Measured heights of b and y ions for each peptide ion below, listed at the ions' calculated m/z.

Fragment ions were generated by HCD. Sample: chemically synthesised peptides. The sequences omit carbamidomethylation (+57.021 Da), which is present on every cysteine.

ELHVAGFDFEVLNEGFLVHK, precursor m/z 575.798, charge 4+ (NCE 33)
147.113	44	y1
215.136	25	y5(3+)
284.172	51	y2
380.193	59	b3
383.240	28	y3
472.253	34	y8(2+)
479.261	47	b4
528.795	65	y9(2+)
550.298	24	b5
578.330	51	y10(2+)
607.320	43	b6
642.851	35	y11(2+)
700.414	80	y6
736.364	27	b13(2+)
754.388	35	b7
829.457	24	y7
869.415	79	b8
943.500	100	y8
1016.484	27	b9
1056.584	25	y9

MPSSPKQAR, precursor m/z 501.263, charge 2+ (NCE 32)
229.101	7	b2
300.185	10	y5(2+)
343.701	9	y6(2+)
387.217	12	y7(2+)
435.743	100	y8(2+)
599.362	43	y5
686.394	33	y6
773.426	62	y7
870.479	57	y8

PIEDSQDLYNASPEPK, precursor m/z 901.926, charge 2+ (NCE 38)
147.113	11	y1
211.144	32	b2
244.166	100	y2
340.187	14	b3
373.208	2	y3
455.214	18	b4
470.261	38	y4
542.246	3	b5
557.293	20	y5
628.330	9	y6
742.373	10	y7
785.331	12	b7
898.415	3	b8
905.436	10	y8
1018.520	5	y9
1061.479	1	b9
1133.547	5	y10
1261.606	1	y11
1348.638	3	y12
1463.665	3	y13
1592.708	3	y14

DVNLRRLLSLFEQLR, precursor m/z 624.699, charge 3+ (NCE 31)
175.119	100	y1
215.103	24	b2
288.203	10	y2
329.146	11	b3
346.690	13	y5(2+)
377.720	39	b6(2+)
403.232	7	y6(2+)
416.262	50	y3
434.262	10	b7(2+)
490.804	11	b8(2+)
534.320	19	b9(2+)
545.304	40	y4
590.862	20	b10(2+)
598.331	10	b5
637.883	13	y10(2+)
664.396	24	b11(2+)
692.373	54	y5
728.917	52	b12(2+)
792.946	48	b13(2+)
805.457	17	y6
829.497	4	y13(2+)
849.489	36	b14(2+)
892.489	30	y7
1005.573	8	y8
1118.657	7	y9

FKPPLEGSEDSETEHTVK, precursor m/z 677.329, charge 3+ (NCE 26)
147.113	1	y1
246.181	1	y2
276.171	17	b2
347.229	1	y3
357.693	1	y6(2+)
373.223	1	b3
422.214	1	y7(2+)
465.730	2	y8(2+)
484.288	1	y4
523.243	1	y9(2+)
613.330	1	y5
658.804	1	b12(2+)
659.792	1	y12(2+)
712.403	1	b6
714.378	2	y6
724.313	1	y13(2+)
829.381	6	y15(2+)
843.421	1	y7
856.456	1	b8
877.908	100	y16(2+)
930.453	1	y8
942.437	1	b17(2+)
1045.480	1	y9
1100.526	1	b10

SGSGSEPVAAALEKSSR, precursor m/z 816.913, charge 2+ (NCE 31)
145.061	2	b2
175.119	1	y1
232.093	2	b3
262.151	2	y2
289.114	3	b4
349.183	6	y3
376.146	2	b5
466.762	2	y9(2+)
477.278	7	y4
505.189	8	b6
516.296	2	y10(2+)
564.822	36	y11(2+)
602.242	1	b7
606.321	7	y5
629.344	5	y12(2+)
672.859	2	y13(2+)
701.370	6	y14(2+)
719.405	9	y6
744.886	5	y15(2+)
772.347	3	b9
773.397	3	y16(2+)
790.442	15	y7
843.384	2	b10
861.479	19	y8
914.421	2	b11
932.516	27	y9
1031.584	5	y10
1128.637	100	y11
1156.548	1	b13
1257.680	7	y12
1344.712	3	y13
1401.733	1	y14

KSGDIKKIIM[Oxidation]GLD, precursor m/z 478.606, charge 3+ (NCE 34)
134.045	100	y1
137.081	1	b3(2+)
216.134	6	b2
247.129	20	y2
273.156	2	b3
304.150	3	y3
388.183	83	b4
403.228	2	y7(2+)
435.774	11	b8(2+)
451.186	5	y4
467.276	3	y8(2+)
492.316	17	b9(2+)
501.267	15	b5
523.818	17	y9(2+)
565.834	13	b10(2+)
581.331	2	y10(2+)
594.344	61	b11(2+)
650.886	13	b12(2+)
757.457	4	b7
805.449	6	y7
870.541	3	b8
933.544	2	y8

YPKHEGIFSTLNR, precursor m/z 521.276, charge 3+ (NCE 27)
175.119	3	y1
201.627	1	y3(2+)
252.150	2	y4(2+)
261.123	4	b2
263.642	1	b4(2+)
289.162	8	y2
295.666	3	y5(2+)
328.164	4	b5(2+)
356.674	14	b6(2+)
369.201	17	y6(2+)
389.218	2	b3
402.246	21	y3
413.216	48	b7(2+)
425.743	1	y7(2+)
486.751	42	b8(2+)
503.294	47	y4
518.775	1	y9(2+)
526.277	3	b4
530.267	14	b9(2+)
580.790	4	b10(2+)
587.304	10	y10(2+)
590.326	100	y5
637.332	2	b11(2+)
651.352	13	y11(2+)
655.320	3	b5
694.354	2	b12(2+)
699.878	38	y12(2+)
712.341	13	b6
737.394	69	y6
825.425	26	b7
850.478	3	y7
907.500	6	y8
972.494	3	b8
1036.542	1	y9
1059.526	1	b9
1173.601	2	y10

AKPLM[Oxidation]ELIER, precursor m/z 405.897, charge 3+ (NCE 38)
175.119	96	y1
200.139	12	b2
209.126	3	y3(2+)
304.162	41	y2
400.223	10	b7(2+)
410.276	6	b4
417.246	100	y3
530.330	33	y4
557.312	2	b5
659.372	33	y5
686.354	4	b6
806.408	6	y6
919.492	2	y7

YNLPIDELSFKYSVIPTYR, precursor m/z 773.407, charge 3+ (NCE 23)
175.119	1	y1
268.645	1	y4(2+)
278.114	46	b2
325.187	1	y5(2+)
391.198	21	b3
536.283	8	y4
563.816	1	y9(2+)
601.334	1	b5
637.351	1	y10(2+)
649.367	3	y5
680.867	1	y11(2+)
716.361	1	b6
737.409	2	y12(2+)
742.377	1	b12(2+)
748.435	2	y6
785.893	1	b13(2+)
801.930	2	y13(2+)
835.467	3	y7
859.443	4	y14(2+)
891.969	2	b15(2+)
915.985	5	y15(2+)
958.488	1	b8
964.512	100	y16(2+)
998.531	2	y8
1021.054	20	y17(2+)
1078.075	4	y18(2+)
1192.589	1	b10